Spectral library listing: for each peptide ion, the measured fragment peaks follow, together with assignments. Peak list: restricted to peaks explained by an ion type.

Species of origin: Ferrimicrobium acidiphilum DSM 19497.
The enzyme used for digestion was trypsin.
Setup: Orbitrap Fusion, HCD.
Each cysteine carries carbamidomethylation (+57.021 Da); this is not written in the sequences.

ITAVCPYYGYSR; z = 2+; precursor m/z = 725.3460
133.043	3	imm C(cam)
173.092	1	int. TA
187.144	6	a2
197.128	8	b2-H2O
215.139	7	b2
260.107	3	int. VC
262.151	1	y2
268.166	26	b3-H2O
272.160	3	int. TAV
286.176	10	b3
331.143	4	int. AVC
357.249	9	a4
385.244	8	b4
428.196	3	int. AVCP
432.192	3	int. TAVC
453.212	3	y7(2+)
482.236	7	y4
524.219	2	y8-H2O(2+)
527.264	2	b5-H2O
533.227	20	y8(2+)
545.275	3	b5
645.299	5	y5
668.803	2	y11(2+)
808.366	4	y6
905.415	100	y7
1048.427	2	y8-NH3
1065.446	82	y8
1164.511	21	y9
1235.550	26	y10
1336.595	5	y11
Assignment confidence: high, 99%

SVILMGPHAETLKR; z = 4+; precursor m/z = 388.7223
159.112	95	a2
187.107	17	b2
427.746	27	y7(2+)
476.273	31	y8(2+)
504.784	74	y9(2+)
570.305	100	y10(2+)
626.845	57	y11(2+)
646.393	21	y5
717.427	33	y6
Assignment confidence: high, 99%

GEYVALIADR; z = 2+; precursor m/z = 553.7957
136.075	45	imm Y
159.077	7	a2
175.118	14	y1
187.071	13	b2
235.144	15	int. YV-CO
263.138	6	int. YV
290.147	4	y2
334.177	6	int. YVA
344.157	4	y3-NH3
350.135	25	b3
361.183	11	y3
447.262	3	int. YVAL
449.209	4	b4
474.268	29	y4
520.236	5	b5
587.351	35	y5
658.390	100	y6
757.457	34	y7
920.519	21	y8
Assignment confidence: high, 99%